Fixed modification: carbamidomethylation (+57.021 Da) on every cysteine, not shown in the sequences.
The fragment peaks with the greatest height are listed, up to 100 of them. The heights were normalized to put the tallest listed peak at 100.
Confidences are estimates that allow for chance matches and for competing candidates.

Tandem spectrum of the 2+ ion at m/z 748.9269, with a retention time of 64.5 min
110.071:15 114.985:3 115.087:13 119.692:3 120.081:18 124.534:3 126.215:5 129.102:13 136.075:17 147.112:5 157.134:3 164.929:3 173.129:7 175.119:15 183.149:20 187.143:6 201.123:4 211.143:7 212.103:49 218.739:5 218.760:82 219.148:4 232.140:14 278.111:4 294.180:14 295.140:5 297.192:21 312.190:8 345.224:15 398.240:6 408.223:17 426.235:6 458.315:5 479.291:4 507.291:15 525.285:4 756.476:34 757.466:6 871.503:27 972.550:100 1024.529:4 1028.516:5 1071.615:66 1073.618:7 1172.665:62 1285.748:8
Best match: GGPLTVTDANLILGR
Probability: 99%
Elemental formula: C65H113N19O21
Mass error: +2.3 ppm
Bonds covered: 10 of 14
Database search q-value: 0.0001
Measured neutral mass: 1495.839 Da
Identified fragments: 175.119 = y1, 232.140 = y2, 345.224 = y3, 458.315 = y4, 756.476 = y7, 871.503 = y8, 972.550 = y9, 1071.615 = y10, 1172.665 = y11, 1285.748 = y12, 212.103 = b3, 426.235 = b5, 408.223 = b5-H2O, 507.291 = b6-H2O, 398.240 = a5, 173.129 = int(TV-CO), 183.149 = int(PL-CO), 201.123 = int(TV), 211.143 = int(PL), 294.180 = int(PLT-H2O), 312.190 = int(PLT)

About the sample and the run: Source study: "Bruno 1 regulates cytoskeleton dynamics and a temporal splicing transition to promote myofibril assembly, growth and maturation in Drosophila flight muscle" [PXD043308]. Organism: Drosophila melanogaster. Protein digestion was performed with trypsin. Spectra were recorded on Q Exactive HF using HCD fragmentation.